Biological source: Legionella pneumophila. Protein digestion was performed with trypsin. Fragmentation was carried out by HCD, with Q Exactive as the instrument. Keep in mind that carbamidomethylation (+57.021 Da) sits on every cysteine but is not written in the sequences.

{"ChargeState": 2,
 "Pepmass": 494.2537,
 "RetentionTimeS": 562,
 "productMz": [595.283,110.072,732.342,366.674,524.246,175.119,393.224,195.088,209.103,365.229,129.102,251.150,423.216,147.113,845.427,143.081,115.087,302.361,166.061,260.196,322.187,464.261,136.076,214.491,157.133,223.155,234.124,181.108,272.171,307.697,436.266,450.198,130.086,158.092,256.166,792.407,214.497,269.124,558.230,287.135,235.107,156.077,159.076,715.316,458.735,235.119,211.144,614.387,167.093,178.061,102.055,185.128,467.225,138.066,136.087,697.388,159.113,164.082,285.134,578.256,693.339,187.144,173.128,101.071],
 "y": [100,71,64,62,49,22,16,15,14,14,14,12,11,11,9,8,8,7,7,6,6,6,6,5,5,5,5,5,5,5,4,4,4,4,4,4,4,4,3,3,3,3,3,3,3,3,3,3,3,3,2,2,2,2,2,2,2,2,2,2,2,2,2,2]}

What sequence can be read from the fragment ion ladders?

The precursor at m/z 494.2537, charge 2+, has a neutral mass of 986.493 Da.

With water plus a proton (19.018) as the starting point, the y ladder from the C-terminus reads:
y1 175.119: +156.101 = R
y3 467.225: +292.106 = a gap, perhaps E + Y
y4 524.246: +57.021 = G
y5 595.283: +71.037 = A
y6 732.342: +137.059 = H
y7 845.427: +113.085 = L/I
The whole peptide (MH+) lies 142.07 above the last y ion, matching tentatively A + A

b ladder, starting at 1.007 for a proton, read from the N-terminus:
b2 143.081: +142.074 = tentatively A + A
b3 256.166: +113.085 = L/I
b4 393.224: +137.058 = H
b5 464.261: +71.037 = A

The steps fix [gap 142.074]LHAG[gap 292.106]R, where a mass stands for residues that they leave open. Each L may be isoleucine.

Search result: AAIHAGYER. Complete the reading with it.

142.074 = AA (calculated 142.074)
292.106 = YE (calculated 292.106)
Calculated mass 986.493 Da; observed 986.493 Da.

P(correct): 99%
Peak labels:
ion	m/z
Imm-E	102.055
Imm-H	110.072
a2	115.087
Imm-Y	136.076
b2	143.081
int(AI-CO)	157.133
y1-NH3	158.092
y1	175.119
int(HA-CO)	181.108
int(AI)	185.128
int(HA)	209.103
int(IH-CO)	223.155
int(IH)	251.150
b3	256.166
y2-NH3	287.135
int(AIH)	322.187
a4	365.229
y6++	366.674
b4	393.224
y7++	423.216
a5	436.266
y3-NH3	450.198
y8++	458.735
b5	464.261
y3	467.225
y4	524.246
y5-NH3	578.256
y5	595.283
y6-NH3	715.316
y6	732.342
y7	845.427